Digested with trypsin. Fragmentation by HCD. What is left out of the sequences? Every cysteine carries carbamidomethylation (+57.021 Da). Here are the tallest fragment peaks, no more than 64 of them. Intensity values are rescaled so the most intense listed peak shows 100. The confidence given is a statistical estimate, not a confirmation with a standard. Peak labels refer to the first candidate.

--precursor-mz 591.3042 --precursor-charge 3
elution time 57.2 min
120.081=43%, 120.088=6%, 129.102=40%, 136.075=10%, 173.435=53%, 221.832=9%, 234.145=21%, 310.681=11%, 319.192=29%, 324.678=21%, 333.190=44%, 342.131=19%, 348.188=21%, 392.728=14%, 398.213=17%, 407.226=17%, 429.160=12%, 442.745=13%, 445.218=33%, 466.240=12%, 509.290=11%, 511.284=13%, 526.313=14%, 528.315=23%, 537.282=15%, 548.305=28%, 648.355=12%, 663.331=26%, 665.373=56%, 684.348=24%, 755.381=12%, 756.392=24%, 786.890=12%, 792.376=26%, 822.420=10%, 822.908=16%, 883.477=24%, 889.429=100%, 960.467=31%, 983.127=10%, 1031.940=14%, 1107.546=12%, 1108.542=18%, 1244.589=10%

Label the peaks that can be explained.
{"234.15": "y2", "348.19": "y3", "548.31": "y5", "663.33": "y6", "792.38": "y7", "889.43": "y8", "445.22": "y8(2+)", "960.47": "y9", "1107.55": "y10", "1244.59": "y11", "786.89": "y14(2+)", "528.32": "b5", "665.37": "b6", "333.19": "b6(2+)", "883.48": "b8", "129.10": "y1-18", "511.28": "b5-17", "648.36": "b6-17", "324.68": "b6-17(2+)", "398.21": "b7-17(2+)", "342.13": "internal PED", "429.16": "internal PEDS", "466.24": "internal SQLH", "120.08": "F immonium"}

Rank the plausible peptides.
KASQLHFAPEDSLNSK
Assignment confidence: 0.99

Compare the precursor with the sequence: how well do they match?
The deviation from the calculated m/z of 591.3040 is +0.4 ppm.